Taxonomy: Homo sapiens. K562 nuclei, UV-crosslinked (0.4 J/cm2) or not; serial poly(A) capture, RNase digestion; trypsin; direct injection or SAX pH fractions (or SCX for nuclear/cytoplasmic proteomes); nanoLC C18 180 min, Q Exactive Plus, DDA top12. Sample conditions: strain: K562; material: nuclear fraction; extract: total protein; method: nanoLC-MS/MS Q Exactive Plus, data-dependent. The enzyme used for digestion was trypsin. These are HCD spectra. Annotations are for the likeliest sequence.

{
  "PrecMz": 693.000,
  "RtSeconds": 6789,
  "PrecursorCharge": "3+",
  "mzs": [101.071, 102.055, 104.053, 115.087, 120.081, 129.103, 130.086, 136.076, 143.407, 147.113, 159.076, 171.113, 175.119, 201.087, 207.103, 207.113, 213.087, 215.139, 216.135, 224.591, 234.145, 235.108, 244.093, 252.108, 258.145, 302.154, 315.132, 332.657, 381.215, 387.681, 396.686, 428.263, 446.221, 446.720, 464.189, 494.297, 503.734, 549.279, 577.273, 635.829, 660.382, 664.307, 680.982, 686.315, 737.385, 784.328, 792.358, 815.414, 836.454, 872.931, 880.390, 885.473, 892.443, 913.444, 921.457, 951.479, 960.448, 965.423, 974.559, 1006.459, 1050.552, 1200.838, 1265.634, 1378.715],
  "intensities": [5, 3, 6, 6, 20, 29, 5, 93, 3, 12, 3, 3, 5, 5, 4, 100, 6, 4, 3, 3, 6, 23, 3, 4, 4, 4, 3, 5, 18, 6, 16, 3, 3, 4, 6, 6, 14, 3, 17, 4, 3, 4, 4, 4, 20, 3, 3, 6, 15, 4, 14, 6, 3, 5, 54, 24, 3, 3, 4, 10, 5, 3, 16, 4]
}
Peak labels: y1 +K (147.113), y2 +S (234.145), y3 +F (381.215), y4 +L (494.297), y6 +NE (737.385), y7 +V (836.454), y8 +D (951.479), y9 +V (1050.552), y11 +SQ (1265.634), y12 +L (1378.715), y14^2 +NH (815.414), y15^2 +D (872.931), y16^2 +P (921.457), b2 +AY (235.108), y1-H2O (129.103), y1-NH3 (130.086), y2-H2O (216.135), b8-H2O (880.390), a2 (207.113), internal-PD (213.087), internal-NE (244.093), internal-NH (252.108), internal-PDNH (464.189), internal-PDNHL (577.273), internal-PDNHLS (664.307), Q immonium (101.071), E immonium (102.055), F immonium (120.081), Y immonium (136.076)
Call: AYPDNHLSQVDVNELFSK via the M+1 peak [probable]
Organism: Homo sapiens
Measured neutral mass: 2075.978 Da (M+1 peak)
Order not fixed by the main ion series: A1-Y2, N5-H6, S8-Q9, N13-E14